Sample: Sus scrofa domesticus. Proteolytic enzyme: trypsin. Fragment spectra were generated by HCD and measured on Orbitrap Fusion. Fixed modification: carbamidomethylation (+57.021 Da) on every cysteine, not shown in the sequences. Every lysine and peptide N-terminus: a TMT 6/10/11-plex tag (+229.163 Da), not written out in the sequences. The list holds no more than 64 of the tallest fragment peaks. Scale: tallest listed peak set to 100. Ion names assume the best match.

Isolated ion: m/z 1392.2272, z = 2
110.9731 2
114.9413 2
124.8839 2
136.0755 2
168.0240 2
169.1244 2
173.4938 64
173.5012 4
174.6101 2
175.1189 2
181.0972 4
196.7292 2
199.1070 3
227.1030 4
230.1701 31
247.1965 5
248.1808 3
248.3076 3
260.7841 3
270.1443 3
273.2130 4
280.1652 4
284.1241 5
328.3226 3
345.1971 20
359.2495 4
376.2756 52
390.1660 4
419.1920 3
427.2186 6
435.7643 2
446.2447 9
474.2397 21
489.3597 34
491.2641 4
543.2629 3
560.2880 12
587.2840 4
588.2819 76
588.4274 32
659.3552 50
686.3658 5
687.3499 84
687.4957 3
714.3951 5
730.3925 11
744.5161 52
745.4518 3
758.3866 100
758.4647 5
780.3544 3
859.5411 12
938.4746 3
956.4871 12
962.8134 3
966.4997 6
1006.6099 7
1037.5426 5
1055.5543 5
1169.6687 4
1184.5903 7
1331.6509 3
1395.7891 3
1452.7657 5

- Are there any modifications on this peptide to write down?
  Nope.

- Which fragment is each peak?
  m/z 376.2756: y(1) +K
m/z 489.3597: y(2) +I
m/z 588.4274: y(3) +V
m/z 687.4957: y(4) +V
m/z 744.5161: y(5) +G
m/z 859.5411: y(6) +D
m/z 1006.6099: y(7) +F
m/z 1169.6687: y(8) +Y
m/z 345.1971: b(1) +D
m/z 474.2397: b(2) +E
m/z 588.2819: b(3) +N
m/z 687.3499: b(4) +V
m/z 758.3866: b(5) +A
m/z 956.4871: b(7) +PT
m/z 1055.5543: b(8) +V
m/z 1184.5903: b(9) +E
m/z 359.2495: y(1)-NH3
m/z 938.4746: b(7)-H2O
m/z 1037.5426: b(8)-H2O
m/z 446.2447: a(2)
m/z 560.2880: a(3)
m/z 659.3552: a(4)
m/z 730.3925: a(5)
m/z 181.0972: PT-H2O internal
m/z 199.1070: PT internal
m/z 227.1030: PE internal
m/z 270.1443: APT internal
m/z 284.1241: GPE internal
m/z 390.1660: PEY internal
m/z 419.1920: FDGV internal
m/z 427.2186: PTVE internal
m/z 136.0755: Imm-Y
m/z 230.1701: tag ion

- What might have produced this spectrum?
  DENVAPTVEFGPEYFDGVVIK
Est. probability: 99%
Competing matches: none close

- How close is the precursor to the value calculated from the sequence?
  From the calculated m/z, 1392.2308, an error of -2.6 ppm follows.

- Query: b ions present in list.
  b1, b2, b3, b4, b5, b7, b8 and b9.

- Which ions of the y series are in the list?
  y1, y2, y3, y4, y5, y6, y7 and y8.